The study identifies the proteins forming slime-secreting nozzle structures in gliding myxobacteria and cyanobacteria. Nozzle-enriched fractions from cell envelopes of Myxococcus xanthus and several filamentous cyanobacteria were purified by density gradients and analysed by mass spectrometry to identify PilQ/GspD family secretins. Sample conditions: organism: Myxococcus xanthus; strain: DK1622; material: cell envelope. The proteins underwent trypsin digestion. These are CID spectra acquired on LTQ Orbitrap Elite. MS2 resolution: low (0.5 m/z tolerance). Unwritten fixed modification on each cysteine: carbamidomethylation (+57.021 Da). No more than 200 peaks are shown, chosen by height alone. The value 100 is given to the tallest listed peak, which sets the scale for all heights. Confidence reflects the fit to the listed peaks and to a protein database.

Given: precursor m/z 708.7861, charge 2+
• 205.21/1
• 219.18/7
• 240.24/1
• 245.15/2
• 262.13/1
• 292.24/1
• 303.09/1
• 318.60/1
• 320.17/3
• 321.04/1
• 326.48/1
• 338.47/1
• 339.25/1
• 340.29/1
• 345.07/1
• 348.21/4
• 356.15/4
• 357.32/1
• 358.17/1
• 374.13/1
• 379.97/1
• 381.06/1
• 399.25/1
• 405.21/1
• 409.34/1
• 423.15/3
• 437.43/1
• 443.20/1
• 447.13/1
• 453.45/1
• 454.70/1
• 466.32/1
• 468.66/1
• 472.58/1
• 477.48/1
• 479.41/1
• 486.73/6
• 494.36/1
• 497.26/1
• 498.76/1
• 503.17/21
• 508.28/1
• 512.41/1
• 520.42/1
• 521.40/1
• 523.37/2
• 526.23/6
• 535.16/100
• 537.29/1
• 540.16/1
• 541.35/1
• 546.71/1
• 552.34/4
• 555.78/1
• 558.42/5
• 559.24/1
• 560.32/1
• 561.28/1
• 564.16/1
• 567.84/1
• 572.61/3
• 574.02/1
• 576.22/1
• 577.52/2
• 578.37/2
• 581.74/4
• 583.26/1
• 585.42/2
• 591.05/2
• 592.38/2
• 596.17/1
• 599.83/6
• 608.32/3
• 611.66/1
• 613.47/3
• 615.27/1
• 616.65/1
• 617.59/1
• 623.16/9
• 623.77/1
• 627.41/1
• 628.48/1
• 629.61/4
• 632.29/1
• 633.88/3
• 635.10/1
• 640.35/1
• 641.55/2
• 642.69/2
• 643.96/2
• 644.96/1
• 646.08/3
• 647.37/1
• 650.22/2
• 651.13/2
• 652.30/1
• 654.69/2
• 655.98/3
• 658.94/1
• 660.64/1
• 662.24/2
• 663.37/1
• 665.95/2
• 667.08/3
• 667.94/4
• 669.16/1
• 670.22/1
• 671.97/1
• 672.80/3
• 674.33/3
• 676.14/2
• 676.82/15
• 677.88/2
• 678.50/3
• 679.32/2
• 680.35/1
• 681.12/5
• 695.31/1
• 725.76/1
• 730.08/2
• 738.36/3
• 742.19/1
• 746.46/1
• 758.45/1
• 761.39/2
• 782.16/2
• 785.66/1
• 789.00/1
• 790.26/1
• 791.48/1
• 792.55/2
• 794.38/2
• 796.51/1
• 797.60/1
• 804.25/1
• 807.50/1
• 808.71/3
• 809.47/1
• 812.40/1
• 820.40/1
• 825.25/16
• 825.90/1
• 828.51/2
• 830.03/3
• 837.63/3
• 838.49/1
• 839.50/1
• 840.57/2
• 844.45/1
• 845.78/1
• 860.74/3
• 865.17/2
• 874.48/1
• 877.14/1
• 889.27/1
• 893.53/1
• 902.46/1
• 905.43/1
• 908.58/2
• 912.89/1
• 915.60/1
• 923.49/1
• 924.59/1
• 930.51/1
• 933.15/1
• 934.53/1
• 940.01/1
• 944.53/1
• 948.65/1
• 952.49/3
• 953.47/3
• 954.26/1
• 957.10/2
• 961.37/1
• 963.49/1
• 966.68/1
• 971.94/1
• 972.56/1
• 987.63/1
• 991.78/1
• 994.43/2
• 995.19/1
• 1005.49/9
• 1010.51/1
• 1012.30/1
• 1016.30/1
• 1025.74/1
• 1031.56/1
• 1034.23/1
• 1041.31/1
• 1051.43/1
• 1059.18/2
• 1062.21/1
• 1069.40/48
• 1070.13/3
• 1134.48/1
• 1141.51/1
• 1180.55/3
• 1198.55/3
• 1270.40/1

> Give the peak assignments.
| m/z | ion |
|---|---|
| 219.18 | b2 |
| 320.17 | a3 |
| 348.21 | b3 |
| 423.15 | y3 |
| 486.73 | y8^2+ |
| 535.16 | y9^2+ |
| 552.34 | y4 |
| 592.38 | b5 |
| 599.83 | y10^2+ |
| 623.16 | y5 |
| 738.36 | y6 |
| 825.25 | y7 |
| 1069.40 | y9 |
| 1180.55 | y10-18 |
| 1198.55 | y10 |

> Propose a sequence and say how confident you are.
1. FAEPM(ox)SDAEM(ox)EK (99%)